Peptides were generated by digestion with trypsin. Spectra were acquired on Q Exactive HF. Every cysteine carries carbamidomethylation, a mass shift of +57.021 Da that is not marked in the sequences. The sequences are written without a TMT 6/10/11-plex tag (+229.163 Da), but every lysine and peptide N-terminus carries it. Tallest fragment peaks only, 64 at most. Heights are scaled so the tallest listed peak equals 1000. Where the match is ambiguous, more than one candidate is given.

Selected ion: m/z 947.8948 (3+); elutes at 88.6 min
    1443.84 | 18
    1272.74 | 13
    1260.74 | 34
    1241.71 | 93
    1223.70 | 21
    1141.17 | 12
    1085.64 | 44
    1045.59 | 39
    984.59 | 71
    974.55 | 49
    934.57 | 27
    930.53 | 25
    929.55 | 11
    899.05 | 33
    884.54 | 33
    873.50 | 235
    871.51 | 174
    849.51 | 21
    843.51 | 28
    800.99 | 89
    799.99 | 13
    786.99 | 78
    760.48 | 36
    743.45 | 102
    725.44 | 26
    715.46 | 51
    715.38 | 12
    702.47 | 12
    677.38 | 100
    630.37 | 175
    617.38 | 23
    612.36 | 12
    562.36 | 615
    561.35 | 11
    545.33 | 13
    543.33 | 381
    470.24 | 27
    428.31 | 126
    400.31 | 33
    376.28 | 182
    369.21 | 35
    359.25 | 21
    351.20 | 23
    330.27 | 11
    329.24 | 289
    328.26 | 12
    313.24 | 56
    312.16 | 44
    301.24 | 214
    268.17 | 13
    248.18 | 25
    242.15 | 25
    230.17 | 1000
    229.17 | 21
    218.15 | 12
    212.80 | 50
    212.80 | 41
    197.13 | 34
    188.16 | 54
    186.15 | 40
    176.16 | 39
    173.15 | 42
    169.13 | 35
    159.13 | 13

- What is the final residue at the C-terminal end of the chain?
  Lysine, K.

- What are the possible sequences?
  VVDSLQLTGTKPVATPVDWK
Chance of being right: 0.99

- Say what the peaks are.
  [(376.28, "y1 +K"), (562.36, "y2 +W"), (677.38, "y3 +D"), (873.50, "y5 +PV"), (974.55, "y6 +T"), (1045.59, "y7 +A"), (1241.71, "y9 +PV"), (799.99, "y10 2+ +K"), (929.55, "y13 2+ +TGT"), (329.24, "b1 +V"), (428.31, "b2 +V"), (543.33, "b3 +D"), (630.37, "b4 +S"), (743.45, "b5 +L"), (871.51, "b6 +Q"), (984.59, "b7 +L"), (1085.64, "b8 +T"), (800.99, "b11 2+ +GTK"), (849.51, "b12 2+ +P"), (899.05, "b13 2+ +V"), (934.57, "b14 2+ +A"), (359.25, "y1-NH3"), (545.33, "y2-NH3"), (1223.70, "y9-H2O"), (1141.17, "y17-H2O 2+"), (612.36, "b4-H2O"), (725.44, "b5-H2O"), (301.24, "a1"), (400.31, "a2"), (715.46, "a5"), (843.51, "a6"), (169.13, "internal-PV-CO"), (197.13, "internal-PV"), (242.15, "internal-LQ"), (268.17, "internal-PVA"), (312.16, "internal-PVD"), (369.21, "internal-PVAT"), (617.38, "internal-TGTK"), (230.17, "intact tag")]

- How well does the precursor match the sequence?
  The mass error is +0.2 ppm, as the calculated m/z is 947.8946.

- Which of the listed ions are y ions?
  y1, y2, y3, y5, y6, y7, y9, y10 and y13.

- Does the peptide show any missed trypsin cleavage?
  The peptide contains none.